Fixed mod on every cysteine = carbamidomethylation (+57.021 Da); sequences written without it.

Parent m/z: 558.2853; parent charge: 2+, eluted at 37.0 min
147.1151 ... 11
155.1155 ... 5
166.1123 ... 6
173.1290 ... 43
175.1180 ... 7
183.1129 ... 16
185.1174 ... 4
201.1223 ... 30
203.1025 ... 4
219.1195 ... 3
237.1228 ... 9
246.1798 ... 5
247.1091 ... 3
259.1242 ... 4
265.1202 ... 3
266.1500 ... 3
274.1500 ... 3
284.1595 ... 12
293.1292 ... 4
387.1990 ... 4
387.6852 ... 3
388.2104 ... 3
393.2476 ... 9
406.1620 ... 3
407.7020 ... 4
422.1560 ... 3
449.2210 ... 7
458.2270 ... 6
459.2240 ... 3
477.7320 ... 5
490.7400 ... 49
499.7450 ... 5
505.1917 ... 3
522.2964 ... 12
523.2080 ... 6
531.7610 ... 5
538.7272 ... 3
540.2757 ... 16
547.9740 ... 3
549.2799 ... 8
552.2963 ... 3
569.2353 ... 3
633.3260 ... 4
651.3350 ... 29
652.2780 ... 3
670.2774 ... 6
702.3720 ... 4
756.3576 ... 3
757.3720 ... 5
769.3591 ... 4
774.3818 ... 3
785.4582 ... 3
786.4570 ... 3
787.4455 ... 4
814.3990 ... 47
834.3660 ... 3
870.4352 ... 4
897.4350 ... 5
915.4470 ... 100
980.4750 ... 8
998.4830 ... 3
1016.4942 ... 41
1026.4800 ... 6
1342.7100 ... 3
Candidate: VTTYEEFVK
ID confidence: very strong, 99%
Formula: C52H78N10O17
Intensity explained: 67%
Cleavages seen: 8 of 8
Species: Toxoplasma gondii
Observed mass: 1114.556 Da
Order not fixed by the main ion series: none
Peak assignments: y1 147.12; a2 173.13; b2-H2O 183.11; b2 201.12; int(TT) 203.10; int(TY-CO) 237.12; y2 246.18; int(TY-H2O) 247.11; int(TY) 265.12; b3-H2O 284.16; y3 393.25; int(EEF) 406.16; y6++ 407.70; int(YEE) 422.16; y7-H2O++ 449.22; y7++ 458.23; y8-H2O++ 499.75; y4 522.30; precursor-H2O++ 549.28; y5-H2O 633.33; y5 651.34; y6 814.40; y7-H2O 897.44; y7 915.45; y8-H2O 998.48; y8 1016.49

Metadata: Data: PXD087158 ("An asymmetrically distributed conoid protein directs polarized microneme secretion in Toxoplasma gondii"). Sample source (organism): Toxoplasma gondii ME49. The sample: extract: streptavidin enrichment of biotinylated proteins, in-gel tryptic digest. Protease used: trypsin.